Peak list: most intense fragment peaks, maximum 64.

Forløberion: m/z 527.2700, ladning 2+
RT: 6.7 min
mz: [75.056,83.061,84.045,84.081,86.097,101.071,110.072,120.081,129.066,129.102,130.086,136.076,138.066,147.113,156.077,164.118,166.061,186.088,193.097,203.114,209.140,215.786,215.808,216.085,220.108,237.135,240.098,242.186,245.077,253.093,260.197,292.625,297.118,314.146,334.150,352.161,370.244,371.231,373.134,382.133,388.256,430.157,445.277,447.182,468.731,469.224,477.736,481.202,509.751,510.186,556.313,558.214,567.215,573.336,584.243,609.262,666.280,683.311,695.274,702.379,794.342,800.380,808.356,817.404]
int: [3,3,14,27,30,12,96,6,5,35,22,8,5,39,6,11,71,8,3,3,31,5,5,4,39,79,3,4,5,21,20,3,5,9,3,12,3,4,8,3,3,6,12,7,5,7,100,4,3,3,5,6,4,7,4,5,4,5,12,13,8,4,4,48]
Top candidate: VHDEQGQLK
How sure: 0.99
Precursor error: +0.4 ppm
Intensity explained: 75%
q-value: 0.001
Protein: Uncharacterized protein (HERILL_LOCUS6160, A0A7R8UMF6)
Location: 51-59
Species: Hermetia illucens
Marked peaks: 147.113 -> y1 +K | 260.197 -> y2 +L | 388.256 -> y3 +Q | 445.277 -> y4 +G | 573.336 -> y5 +Q | 702.379 -> y6 +E | 817.404 -> y7 +D | 477.736 -> y8 2+ +H | 237.135 -> b2 +VH | 352.161 -> b3 +D | 481.202 -> b4 +E | 609.262 -> b5 +Q | 666.280 -> b6 +G | 794.342 -> b7 +Q | 129.102 -> y1-H2O | 130.086 -> y1-NH3 | 242.186 -> y2-H2O | 370.244 -> y3-H2O | 371.231 -> y3-NH3 | 556.313 -> y5-NH3 | 800.380 -> y7-NH3 | 468.731 -> y8-H2O 2+ | 469.224 -> y8-NH3 2+ | 334.150 -> b3-H2O | 209.140 -> a2 | 186.088 -> QG internal | 245.077 -> DE internal | 253.093 -> HD internal | 314.146 -> QGQ internal | 373.134 -> DEQ internal | 382.133 -> HDE internal | 430.157 -> DEQG internal | 84.045 -> imm E-H2O | 84.081 -> imm K-NH3 | 86.097 -> imm L/I | 101.071 -> imm Q | 110.072 -> imm H

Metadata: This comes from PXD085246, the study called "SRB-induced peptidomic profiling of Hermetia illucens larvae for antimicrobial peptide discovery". This sample is of Hermetia illucens origin. Experimental condition: material: whole larvae; time: fifth-instar larvae, 24 h after challenge; treatment: untreated control; extract: 8 M urea lysate, ultrafiltration filtrate (peptides). Enzyme: none (no digestion step). Precursors were fragmented using HCD; instrument: Q Exactive HF-X.